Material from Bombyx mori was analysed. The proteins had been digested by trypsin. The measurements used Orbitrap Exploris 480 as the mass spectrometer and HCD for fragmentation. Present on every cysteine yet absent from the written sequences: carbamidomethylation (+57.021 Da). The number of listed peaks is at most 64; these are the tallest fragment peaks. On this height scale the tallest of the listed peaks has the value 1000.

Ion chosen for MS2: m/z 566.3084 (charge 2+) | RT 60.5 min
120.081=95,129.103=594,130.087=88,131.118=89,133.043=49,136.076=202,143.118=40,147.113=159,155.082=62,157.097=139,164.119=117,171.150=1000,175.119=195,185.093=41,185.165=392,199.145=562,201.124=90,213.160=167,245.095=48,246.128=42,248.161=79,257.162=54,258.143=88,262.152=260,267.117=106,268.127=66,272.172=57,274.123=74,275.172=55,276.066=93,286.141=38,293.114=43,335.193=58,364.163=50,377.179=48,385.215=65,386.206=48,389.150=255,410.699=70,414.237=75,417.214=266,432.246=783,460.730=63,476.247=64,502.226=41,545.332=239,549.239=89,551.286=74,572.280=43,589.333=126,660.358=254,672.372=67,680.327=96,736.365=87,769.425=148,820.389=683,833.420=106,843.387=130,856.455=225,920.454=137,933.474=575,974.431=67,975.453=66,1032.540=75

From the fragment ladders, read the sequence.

The neutral mass is 1130.602 Da for the 2+ precursor at m/z 566.3084.

We read the y series from the C-terminus, starting from water plus a proton (19.018):
y1 147.113: +128.095 = K
y2 248.161: +101.048 = T
y3 335.193: +87.032 = S
y4 432.246: +97.053 = P
y5 545.332: +113.086 = L/I
y6 660.358: +115.026 = D
y7 820.389: +160.031 = C(+57.02)
y8 933.474: +113.085 = L/I
y9 1032.540: +99.066 = V
Last y -> MH+ (whole peptide): 99.07 = V

Assigned peptide VVICDLPSTK, theoretical mass 1130.601 Da. The masses do not tell L from I, so that choice is not read from the ladders.

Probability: 99%
Peak assignments:
y1	147.113
y2	248.161
y3	335.193
y4	432.246
y5	545.332
y6	660.358
y7	820.389
y7 2+	410.699
y8	933.474
y9	1032.540
b2	199.145
y1-H2O	129.103
y1-NH3	130.087
y4-H2O	414.237
a2	171.150
internal PS-CO	157.097
internal PS	185.093
internal IC-CO	246.128
internal IC	274.123
internal CD	276.066
internal PST	286.141
internal ICD	389.150
imm. C(cam)	133.043
Likely also present: LVSPM(ox)LVDSR [z=2] - y1 175.119, b2 213.160, y2 262.152, y3 377.179, y4 476.247, y5 589.333, y6 736.365, y7 833.420, y8 920.454